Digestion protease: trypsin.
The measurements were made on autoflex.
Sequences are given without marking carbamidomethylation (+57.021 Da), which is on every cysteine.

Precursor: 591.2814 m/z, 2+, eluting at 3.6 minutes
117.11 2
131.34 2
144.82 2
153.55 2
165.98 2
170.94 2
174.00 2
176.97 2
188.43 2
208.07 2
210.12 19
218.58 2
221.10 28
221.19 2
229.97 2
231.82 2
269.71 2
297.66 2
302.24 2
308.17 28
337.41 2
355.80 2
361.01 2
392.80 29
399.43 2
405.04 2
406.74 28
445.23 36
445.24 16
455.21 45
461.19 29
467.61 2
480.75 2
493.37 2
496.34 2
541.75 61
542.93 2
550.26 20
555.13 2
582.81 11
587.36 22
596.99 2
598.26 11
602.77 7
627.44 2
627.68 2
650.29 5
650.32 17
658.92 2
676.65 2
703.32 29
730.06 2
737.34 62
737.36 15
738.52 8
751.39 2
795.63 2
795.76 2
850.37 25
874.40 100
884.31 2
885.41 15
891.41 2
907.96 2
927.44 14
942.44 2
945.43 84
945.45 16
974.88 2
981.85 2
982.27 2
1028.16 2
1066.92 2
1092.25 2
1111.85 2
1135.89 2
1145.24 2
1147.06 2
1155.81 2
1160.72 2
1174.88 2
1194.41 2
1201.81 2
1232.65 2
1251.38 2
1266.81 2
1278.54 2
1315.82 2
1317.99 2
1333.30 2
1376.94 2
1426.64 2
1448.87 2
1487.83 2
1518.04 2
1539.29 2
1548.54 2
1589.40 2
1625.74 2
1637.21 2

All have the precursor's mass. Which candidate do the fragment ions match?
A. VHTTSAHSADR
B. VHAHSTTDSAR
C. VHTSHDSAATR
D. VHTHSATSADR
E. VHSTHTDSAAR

B fits best.

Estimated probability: 98%
Marked peaks:
b3	308.17
b4	445.23
y10^2	541.75
y6	650.32
y7	737.34
y8	874.40
y9-H2O	927.44
y9	945.45